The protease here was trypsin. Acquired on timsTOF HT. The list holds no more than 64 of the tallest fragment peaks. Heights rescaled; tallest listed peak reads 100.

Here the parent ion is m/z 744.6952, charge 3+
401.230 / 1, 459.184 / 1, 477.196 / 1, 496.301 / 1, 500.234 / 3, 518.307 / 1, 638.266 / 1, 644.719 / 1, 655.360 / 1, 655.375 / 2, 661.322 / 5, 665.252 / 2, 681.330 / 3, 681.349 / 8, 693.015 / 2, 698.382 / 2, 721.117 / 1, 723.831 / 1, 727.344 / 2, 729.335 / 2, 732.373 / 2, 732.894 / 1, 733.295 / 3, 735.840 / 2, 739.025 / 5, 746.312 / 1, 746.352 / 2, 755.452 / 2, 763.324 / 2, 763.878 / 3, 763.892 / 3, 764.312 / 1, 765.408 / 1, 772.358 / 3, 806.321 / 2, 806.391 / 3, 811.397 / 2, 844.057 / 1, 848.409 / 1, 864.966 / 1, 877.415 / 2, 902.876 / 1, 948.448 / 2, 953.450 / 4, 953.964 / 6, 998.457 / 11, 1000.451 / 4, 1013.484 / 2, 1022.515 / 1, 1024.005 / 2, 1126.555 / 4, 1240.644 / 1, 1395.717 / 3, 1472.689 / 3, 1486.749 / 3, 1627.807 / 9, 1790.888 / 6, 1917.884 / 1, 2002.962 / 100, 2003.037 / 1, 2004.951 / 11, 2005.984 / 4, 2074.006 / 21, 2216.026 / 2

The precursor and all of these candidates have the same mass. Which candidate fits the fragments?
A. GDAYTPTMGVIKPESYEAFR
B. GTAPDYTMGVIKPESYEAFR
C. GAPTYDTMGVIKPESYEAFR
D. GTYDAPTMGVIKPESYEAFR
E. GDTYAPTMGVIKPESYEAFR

Selected: B, GTAPDYTMGVIKPESYEAFR.

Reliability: firm, 99%
Annotation: [(477.20, "PDYT internal"), (739.03, "prec-NH3³⁺"), (763.89, "y_13²⁺"), (772.36, "y_6"), (953.45, "y_16²⁺"), (998.46, "y_8"), (1126.56, "y_9"), (1395.72, "y_12"), (1627.81, "y_14"), (1790.89, "y_15"), (2002.96, "y_17"), (2074.01, "y_18")]